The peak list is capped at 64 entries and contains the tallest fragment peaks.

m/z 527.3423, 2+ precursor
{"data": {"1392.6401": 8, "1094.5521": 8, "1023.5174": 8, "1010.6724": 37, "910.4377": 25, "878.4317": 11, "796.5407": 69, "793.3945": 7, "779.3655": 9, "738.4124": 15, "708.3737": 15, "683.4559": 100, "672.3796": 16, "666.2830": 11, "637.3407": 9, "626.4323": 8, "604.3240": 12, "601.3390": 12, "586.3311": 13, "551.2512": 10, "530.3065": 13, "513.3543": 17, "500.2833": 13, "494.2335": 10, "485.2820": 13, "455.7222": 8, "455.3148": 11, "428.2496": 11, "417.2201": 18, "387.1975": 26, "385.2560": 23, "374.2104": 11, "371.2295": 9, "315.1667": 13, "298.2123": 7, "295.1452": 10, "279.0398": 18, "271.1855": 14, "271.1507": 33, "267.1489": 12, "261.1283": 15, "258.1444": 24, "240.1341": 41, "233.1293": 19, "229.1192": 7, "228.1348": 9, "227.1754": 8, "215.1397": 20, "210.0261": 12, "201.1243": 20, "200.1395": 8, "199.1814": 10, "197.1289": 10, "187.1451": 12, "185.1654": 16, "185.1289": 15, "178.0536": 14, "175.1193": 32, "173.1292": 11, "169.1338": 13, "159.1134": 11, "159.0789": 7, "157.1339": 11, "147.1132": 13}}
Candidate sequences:
1) [Carbamyl]-TLLGLKPLR	85%
Modified residues: carbamylation on the N-terminus; Chemical formula: C48H88N14O12; Monoisotopic mass: 1052.6706 Da; Mass error: -0.5 ppm; Share of listed intensity explained: 33%; Bond coverage: 7 of 8; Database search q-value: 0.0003; Protein: Phosphatidylethanolamine N-methyltransferase (CHO2, P05374); Location: 587-595; Organism: Saccharomyces cerevisiae
Annotation:
175.12 → y1
240.13 → b2-18
258.14 → b2
371.23 → b3
385.26 → y3
428.25 → b4
455.31 → y8^2
513.35 → y4
626.43 → y5
683.46 → y6
796.54 → y7

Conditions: The study's record names Chlamydomonas reinhardtii and Saccharomyces cerevisiae. Sample conditions: material: cell lysate; medium: full medium with 2% glucose; extract: GFP-Trap co-immunoprecipitation, on-bead tryptic digest. Digestion enzyme: trypsin. Recorded on Q Exactive HF. Fragment m/z values are singly charged equivalents where a charge could be assigned, and as recorded otherwise.